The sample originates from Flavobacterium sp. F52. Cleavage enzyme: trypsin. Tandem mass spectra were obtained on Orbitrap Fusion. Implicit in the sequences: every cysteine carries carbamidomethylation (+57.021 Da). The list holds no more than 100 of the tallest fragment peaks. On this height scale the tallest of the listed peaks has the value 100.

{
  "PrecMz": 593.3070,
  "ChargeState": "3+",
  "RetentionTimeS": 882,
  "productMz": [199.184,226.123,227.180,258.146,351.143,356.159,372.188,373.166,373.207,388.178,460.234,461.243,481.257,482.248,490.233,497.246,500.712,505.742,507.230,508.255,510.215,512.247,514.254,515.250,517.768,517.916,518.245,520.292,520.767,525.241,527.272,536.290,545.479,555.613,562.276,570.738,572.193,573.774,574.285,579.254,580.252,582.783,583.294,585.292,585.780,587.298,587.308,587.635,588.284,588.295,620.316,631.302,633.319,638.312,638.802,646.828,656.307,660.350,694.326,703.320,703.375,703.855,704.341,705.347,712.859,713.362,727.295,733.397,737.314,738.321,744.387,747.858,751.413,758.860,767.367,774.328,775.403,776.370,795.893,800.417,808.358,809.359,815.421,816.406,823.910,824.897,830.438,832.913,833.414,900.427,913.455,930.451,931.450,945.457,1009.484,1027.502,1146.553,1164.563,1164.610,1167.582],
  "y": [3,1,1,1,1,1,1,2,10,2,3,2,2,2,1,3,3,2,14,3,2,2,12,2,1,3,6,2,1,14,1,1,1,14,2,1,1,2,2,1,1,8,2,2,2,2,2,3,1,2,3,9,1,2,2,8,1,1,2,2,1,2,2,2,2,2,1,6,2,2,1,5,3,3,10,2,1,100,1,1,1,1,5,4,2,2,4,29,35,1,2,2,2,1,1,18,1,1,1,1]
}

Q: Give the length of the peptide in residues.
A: Length: 17 residues.

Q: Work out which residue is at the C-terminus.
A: K, that is, lysine.

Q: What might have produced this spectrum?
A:
- IIGSDKHPDALGNSPEK 99%

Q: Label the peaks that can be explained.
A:
373.207,y3
460.234,y4
574.285,y5
631.302,y6
744.387,y7
815.421,y8
930.451,y9
1027.502,y10
514.254,y10(2+)
1164.563,y11
582.783,y11(2+)
646.828,y12(2+)
704.341,y13(2+)
747.858,y14(2+)
776.370,y15(2+)
517.916,y15(3+)
832.913,y16(2+)
555.613,y16(3+)
751.413,b7
482.248,b9(2+)
517.768,b10(2+)
816.406,b16(2+)
258.146,y2-H2O
1009.484,y10-H2O
505.742,y10-NH3(2+)
1146.553,y11-H2O
573.774,y11-H2O(2+)
638.312,y12-NH3(2+)
767.367,y15-H2O(2+)
823.910,y16-H2O(2+)
733.397,b7-H2O
830.438,b8-H2O
199.184,a2
587.308,prec-H2O(3+)
587.635,prec-NH3(3+)
372.188,internal LGNS
388.178,internal GSDK
833.414,y16(2+) 13C
931.450,y9 13C